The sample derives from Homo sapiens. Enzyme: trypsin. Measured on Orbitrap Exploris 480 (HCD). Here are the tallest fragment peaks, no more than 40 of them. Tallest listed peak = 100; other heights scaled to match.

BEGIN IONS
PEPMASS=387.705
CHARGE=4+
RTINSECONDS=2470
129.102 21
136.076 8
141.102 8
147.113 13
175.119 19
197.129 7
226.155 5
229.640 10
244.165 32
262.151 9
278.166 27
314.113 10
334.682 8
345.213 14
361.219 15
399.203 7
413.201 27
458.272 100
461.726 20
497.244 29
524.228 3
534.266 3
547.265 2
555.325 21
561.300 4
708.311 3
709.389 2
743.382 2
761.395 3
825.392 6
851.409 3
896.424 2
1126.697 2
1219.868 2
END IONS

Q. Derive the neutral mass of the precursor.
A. 1546.791 Da. Working: subtract the proton mass 1.00728 from the m/z, then multiply by 4.

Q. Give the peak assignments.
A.
ion	m/z
y1	175.119
y2	262.151
y3	361.219
y4	458.272
y4++	229.640
y5	555.325
y5++	278.166
b3	413.201
b7	825.392
b8++	461.726
b9++	497.244
b7-CH4SO	761.395
int. PV	197.129
int. KP	226.155

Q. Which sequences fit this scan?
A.
1) HM[Oxidation]KPSVEPAPPVSR 99%

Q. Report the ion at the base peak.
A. The peak at m/z 458.272 is the ion y4, which here means the last 4 residues (PVSR), charge 1+.